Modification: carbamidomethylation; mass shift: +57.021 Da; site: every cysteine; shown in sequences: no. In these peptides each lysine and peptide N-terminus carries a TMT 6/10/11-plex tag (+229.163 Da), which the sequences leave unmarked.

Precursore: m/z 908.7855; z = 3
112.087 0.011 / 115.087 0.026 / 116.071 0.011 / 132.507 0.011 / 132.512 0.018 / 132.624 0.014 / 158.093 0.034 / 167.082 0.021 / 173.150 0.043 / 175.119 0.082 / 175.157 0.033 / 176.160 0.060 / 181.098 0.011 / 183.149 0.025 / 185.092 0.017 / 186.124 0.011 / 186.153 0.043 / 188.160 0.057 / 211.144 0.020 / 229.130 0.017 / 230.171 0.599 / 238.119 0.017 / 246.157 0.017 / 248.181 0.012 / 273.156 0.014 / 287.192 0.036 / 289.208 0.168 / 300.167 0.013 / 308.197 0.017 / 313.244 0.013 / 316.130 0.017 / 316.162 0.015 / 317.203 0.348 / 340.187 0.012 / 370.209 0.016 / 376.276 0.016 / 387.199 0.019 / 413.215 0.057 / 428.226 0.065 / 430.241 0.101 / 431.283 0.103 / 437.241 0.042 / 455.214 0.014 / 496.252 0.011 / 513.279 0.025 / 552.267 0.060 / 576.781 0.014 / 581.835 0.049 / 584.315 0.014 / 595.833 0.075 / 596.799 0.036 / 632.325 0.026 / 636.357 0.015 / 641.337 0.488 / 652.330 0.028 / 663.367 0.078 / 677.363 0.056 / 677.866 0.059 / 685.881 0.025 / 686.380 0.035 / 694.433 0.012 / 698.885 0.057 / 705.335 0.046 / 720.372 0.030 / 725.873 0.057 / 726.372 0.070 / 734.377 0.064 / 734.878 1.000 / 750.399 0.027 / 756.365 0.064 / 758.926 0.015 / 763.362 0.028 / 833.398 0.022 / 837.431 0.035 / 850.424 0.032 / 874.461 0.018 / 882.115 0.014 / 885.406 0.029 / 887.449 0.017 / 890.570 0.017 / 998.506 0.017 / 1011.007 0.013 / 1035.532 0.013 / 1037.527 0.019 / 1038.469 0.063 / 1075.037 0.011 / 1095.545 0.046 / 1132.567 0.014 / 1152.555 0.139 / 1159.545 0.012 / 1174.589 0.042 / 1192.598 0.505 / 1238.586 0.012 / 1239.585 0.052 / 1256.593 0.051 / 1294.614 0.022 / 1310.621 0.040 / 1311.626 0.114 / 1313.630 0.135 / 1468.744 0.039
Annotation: 175.119 [y1], 246.157 [y2], 430.241 [y4], 705.335 [y7], 1159.545 [y11], 1256.593 [y12], 317.203 [b1], 632.325 [b3], 833.398 [b5], 595.833 [b6^2], 677.363 [b7^2], 1468.744 [b8], 734.878 [b8^2], 158.093 [y1-NH3], 229.130 [y2-NH3], 316.162 [y3-NH3], 413.215 [y4-NH3], 513.279 [y5-CH4SO], 584.315 [y6-CH4SO], 641.337 [y7-CH4SO], 756.365 [y8-CH4SO], 885.406 [y9-CH4SO], 1095.545 [y11-CH4SO], 1192.598 [y12-CH4SO], 1238.586 [y12-H2O], 725.873 [b8-H2O^2], 726.372 [b8-NH3^2], 289.208 [a1], 887.449 [precursor-CH4SO^3], 308.197 [internal PPL], 316.130 [internal AM[+15.9949]P], 340.187 [internal PLE], 437.241 [internal PPLE], 455.214 [internal PLED], 552.267 [internal PPLED], 636.357 [internal KYD], 750.399 [internal NKYD], 874.461 [internal PW[+31.9898]SNK], 1037.527 [internal PW[+31.9898]SNKY], 112.087 [immonium R-NH3], 230.171 [cleaved tag], 677.866 [b7^2 iso1]
Best candidate: SPW[+31.9898]SNKYDPPLEDGAM[+15.9949]PSAR - probable, 85%; another sequence or form - outside chance, 15%
Chemical formula: C113[13C]8H184N28[15N]2O39S
Calculated monoisotopic mass: 2723.3267 Da
Mass error: +2.9 ppm
Bond coverage: 11 of 19
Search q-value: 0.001
Species: Mus musculus
Precursor neutral mass: 2723.335 Da
Order not fixed by the main ion series: P2-W3, S4-N5, P10-D13, G14-M16, P17-S18

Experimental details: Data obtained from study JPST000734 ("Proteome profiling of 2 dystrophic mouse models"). The sample was sourced from Mus musculus. Sample conditions: strain: C57BL/6 background; material: tibialis anterior muscle; health: mixed: healthy and Duchenne muscular dystrophy models; time: 16 weeks of age; multiplexed genotypes: wild type, mdx, mdx52 (3 mice each); fraction: IEF fraction 56. The proteins underwent trypsin digestion. Spectra from Q Exactive, fragmentation method HCD.